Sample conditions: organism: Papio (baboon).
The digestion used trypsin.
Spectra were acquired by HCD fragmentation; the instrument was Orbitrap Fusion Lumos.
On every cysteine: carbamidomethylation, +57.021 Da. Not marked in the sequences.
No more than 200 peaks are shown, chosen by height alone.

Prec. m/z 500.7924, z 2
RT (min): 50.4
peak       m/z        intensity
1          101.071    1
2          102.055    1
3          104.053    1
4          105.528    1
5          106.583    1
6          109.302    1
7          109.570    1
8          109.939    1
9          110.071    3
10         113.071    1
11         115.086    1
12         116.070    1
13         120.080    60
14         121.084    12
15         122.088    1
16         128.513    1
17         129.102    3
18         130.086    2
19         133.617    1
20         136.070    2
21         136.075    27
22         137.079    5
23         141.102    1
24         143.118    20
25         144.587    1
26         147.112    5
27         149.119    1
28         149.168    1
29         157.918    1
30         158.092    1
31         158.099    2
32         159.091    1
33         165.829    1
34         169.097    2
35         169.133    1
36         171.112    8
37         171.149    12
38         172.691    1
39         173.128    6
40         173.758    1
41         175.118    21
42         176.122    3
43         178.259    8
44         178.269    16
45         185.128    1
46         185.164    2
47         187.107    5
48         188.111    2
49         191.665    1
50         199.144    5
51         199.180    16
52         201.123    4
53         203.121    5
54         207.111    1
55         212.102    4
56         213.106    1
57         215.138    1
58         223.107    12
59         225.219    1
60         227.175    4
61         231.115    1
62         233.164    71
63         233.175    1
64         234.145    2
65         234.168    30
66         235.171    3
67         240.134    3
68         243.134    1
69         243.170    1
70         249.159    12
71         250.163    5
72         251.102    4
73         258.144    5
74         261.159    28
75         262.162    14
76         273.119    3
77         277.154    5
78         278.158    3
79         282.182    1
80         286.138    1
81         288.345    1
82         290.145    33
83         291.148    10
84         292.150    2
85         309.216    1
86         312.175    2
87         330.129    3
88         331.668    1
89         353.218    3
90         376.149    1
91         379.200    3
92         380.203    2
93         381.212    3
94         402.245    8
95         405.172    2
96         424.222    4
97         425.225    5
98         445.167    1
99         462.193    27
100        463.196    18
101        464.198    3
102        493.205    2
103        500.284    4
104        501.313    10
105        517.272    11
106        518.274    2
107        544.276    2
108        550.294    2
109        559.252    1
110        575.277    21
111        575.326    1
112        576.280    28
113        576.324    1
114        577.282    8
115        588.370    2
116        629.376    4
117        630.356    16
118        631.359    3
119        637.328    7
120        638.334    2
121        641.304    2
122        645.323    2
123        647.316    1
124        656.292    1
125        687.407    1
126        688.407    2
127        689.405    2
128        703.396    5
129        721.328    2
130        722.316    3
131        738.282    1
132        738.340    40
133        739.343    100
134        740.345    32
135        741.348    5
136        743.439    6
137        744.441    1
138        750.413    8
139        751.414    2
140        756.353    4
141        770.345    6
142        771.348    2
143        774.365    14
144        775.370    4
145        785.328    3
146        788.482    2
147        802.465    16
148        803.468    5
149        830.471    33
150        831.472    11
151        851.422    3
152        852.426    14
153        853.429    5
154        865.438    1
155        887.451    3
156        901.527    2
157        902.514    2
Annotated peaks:
175.118	y1 +R
402.245	y4 +GGL
517.272	y5 +D
630.356	y6 +L
743.439	y7 +L
830.471	y8 +S
171.112	b2 +AV
258.144	b3 +S
158.092	y1-NH3
240.134	b3-H2O
353.218	b4-H2O
143.118	a2
176.122	y1 iso1
518.274	y5 iso1
631.359	y6 iso1
744.441	y7 iso1
831.472	y8 iso1
Top candidate: AVSLLDGGLR (99%)
PTMs: none; Monoisotopic mass: 999.5713 Da; Precursor error: -1.0 ppm; Bond coverage: 6 of 9; Source protein: Sulfurtransferase (MPST, A0A096NJU6); Measured neutral mass: 999.570 Da; Residues whose order the peaks leave open: A1-V2, G7-L9
Apparently also in the isolation window: FLYLGDDR (2+), giving b2 261.159, y2 290.145, y3 405.172, b3 424.222, y4 462.193, y5 575.277, y6 738.340, y7 851.422